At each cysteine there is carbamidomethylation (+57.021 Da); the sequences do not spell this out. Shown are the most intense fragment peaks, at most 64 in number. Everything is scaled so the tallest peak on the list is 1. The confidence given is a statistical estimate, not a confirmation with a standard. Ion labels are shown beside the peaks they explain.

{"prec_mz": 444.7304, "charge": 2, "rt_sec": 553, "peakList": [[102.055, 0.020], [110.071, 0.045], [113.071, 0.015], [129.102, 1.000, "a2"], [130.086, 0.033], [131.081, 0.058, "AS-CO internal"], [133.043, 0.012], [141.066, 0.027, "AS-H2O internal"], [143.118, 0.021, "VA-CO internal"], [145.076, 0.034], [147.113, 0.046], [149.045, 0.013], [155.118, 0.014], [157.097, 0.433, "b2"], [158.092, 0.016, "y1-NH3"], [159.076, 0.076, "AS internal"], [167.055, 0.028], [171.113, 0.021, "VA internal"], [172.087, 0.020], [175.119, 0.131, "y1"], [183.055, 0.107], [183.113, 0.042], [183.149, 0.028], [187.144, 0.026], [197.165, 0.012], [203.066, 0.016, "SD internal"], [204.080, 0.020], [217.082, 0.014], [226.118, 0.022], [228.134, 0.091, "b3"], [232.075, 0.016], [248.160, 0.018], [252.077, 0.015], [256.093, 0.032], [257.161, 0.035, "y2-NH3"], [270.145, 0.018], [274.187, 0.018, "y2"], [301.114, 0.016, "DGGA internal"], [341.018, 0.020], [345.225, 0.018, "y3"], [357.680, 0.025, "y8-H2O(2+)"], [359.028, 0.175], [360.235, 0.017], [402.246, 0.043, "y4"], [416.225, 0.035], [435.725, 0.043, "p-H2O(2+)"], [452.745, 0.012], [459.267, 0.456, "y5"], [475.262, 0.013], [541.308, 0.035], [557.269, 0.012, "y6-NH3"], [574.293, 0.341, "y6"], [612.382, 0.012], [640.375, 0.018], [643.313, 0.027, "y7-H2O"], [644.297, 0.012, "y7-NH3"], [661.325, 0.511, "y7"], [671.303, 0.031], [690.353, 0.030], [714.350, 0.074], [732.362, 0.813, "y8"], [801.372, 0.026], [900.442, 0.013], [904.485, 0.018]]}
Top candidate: GVASDGGAVR (0.99)
Elemental formula: C35H61N13O14; Calculated mass: 887.4461 Da; Intensity explained: 78%; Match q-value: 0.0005; Species: Homo sapiens; Neutral mass: 887.446 Da; Order taken from the database: G1-V2
Another precursor seems to contribute: ANKITITNDKGR [z=3] - y3 360.235, y4 475.262, y6 690.353, y8 904.485

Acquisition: In terms of species, the sample is from Homo sapiens. The sample: material: right atrium biopsy; clinical group: mitral valve regurgitation; fraction: 6. Peptides were produced with trypsin as the protease. The spectra come from Q Exactive, and fragmentation was by HCD.